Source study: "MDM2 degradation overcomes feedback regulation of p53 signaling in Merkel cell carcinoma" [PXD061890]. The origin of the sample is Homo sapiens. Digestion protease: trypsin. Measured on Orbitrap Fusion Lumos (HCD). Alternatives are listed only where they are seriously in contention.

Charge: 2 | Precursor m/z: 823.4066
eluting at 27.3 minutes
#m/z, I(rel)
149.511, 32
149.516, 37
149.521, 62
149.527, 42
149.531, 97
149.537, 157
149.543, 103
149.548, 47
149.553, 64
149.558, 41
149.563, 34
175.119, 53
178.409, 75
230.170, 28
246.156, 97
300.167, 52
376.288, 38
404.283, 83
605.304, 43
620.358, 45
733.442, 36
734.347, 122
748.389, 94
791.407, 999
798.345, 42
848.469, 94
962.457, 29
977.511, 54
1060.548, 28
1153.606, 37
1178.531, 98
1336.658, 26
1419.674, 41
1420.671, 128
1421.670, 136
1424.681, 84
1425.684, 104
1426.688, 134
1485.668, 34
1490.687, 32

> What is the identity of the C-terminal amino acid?
Arginine (R)

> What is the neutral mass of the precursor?
Mass (neutral) 1644.799 Da, computed as (m/z − 1.00728) × 2.

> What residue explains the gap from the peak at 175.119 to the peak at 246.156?
A residue mass of 71.037, that of alanine (A), matches the observed gap of 71.037.

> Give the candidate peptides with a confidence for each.
(tmtpro)-VSEIDEM(ox)FEAR (99%)

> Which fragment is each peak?
175.119 y1
246.156 y2
376.288 a1
404.283 b1
605.304 y5-CH4SO
620.358 b3
733.442 b4
734.347 y6-CH4SO
791.407 prec-CH4SO²⁺
798.345 y6
848.469 b5
962.457 y8-CH4SO
977.511 b6
1060.548 b7-CH4SO
1178.531 y10-CH4SO
1336.658 b9-CH4SO

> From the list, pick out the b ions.
b1, b3, b4, b5 and b6.

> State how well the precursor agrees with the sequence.
Calc. m/z 823.4068, error -0.2 ppm.

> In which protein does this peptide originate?
Cholesterol transporter ABCA5 (ABCA5, Q8WWZ7), residues 545 to 555.

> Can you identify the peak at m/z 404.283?
m/z 404.283 is identified as b1, representing the first residue (V), charge 1+.